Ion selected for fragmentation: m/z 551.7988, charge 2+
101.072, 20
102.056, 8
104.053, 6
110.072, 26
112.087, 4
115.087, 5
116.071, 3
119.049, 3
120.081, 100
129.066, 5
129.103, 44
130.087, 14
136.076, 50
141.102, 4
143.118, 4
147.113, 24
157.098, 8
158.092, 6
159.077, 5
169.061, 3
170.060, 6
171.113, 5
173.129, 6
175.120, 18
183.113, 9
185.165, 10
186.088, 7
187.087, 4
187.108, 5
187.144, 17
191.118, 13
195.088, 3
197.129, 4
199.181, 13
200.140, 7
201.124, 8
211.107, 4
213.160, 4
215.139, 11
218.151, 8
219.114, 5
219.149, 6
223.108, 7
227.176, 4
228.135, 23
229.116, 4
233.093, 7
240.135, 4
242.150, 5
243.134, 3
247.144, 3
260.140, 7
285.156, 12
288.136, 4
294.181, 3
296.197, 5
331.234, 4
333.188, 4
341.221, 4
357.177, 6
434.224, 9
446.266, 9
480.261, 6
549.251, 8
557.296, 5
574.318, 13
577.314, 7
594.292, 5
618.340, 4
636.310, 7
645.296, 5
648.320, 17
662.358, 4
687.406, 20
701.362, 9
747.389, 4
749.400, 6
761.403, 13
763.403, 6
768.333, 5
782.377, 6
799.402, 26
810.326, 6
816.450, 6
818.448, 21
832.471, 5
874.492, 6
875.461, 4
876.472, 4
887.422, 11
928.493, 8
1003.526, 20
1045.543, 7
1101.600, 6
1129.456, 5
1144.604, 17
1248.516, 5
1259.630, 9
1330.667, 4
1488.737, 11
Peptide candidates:
1) VGQMLQDLAK [high, 99%]
Modified residues: none; Molecular formula: C47H83N13O15S; Share of listed intensity explained: 26%; From protein: ABC transporter, putative (Tb09.160.4600, Q38EU8); Protein positions: 212-221; Taxon: Trypanosoma brucei; Order not fixed by the main ion series: none
Fragment ions: 101.072 immonium Q | 104.053 immonium M | 129.103 a2+ | 130.087 y1-NH3+ | 147.113 y1+ | 157.098 b2+ | 200.140 y2-H2O+ | 201.124 y2-NH3+ | 218.151 y2+ | 285.156 b3+ | 331.234 y3+ | 357.177 int. LQD | 446.266 y4+ | 557.296 y5-NH3+ | 574.318 y5+ | 687.406 y6+ | 818.448 y7+ | 928.493 y8-H2O+ | 1003.526 y9+

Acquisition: Sample species: Trypanosoma brucei. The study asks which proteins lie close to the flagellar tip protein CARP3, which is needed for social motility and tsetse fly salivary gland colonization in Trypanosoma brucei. Digestion: trypsin. Instrument used: Q Exactive. These are deconvoluted peaks, so an ion of higher charge, the precursor included, can appear at its 1+ m/z.